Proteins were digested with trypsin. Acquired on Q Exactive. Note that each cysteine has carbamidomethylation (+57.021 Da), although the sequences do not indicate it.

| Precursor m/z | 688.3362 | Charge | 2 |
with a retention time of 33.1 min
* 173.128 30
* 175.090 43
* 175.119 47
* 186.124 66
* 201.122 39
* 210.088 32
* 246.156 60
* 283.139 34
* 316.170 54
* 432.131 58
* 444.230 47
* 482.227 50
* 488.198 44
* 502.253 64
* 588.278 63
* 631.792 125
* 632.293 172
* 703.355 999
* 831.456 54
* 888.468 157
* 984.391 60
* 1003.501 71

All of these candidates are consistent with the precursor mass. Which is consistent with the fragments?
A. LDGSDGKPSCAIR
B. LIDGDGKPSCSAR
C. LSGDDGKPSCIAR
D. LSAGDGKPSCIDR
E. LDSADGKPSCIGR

Chosen: C (LSGDDGKPSCIAR). Totals of matched b and y ions: 8 for A, 3 for B, 11 for C, 4 for D and 2 for E.

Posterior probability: 99%
Annotation:
* 173.128 = a(2)
* 175.119 = y(1)
* 186.124 = internal GK
* 201.122 = b(2)
* 246.156 = y(2)
* 488.198 = b(5)
* 502.253 = y(9)^2
* 588.278 = y(11)^2
* 631.792 = y(12)^2
* 632.293 = y(12)^2 iso1
* 703.355 = y(6)
* 831.456 = y(7)
* 888.468 = y(8)
* 1003.501 = y(9)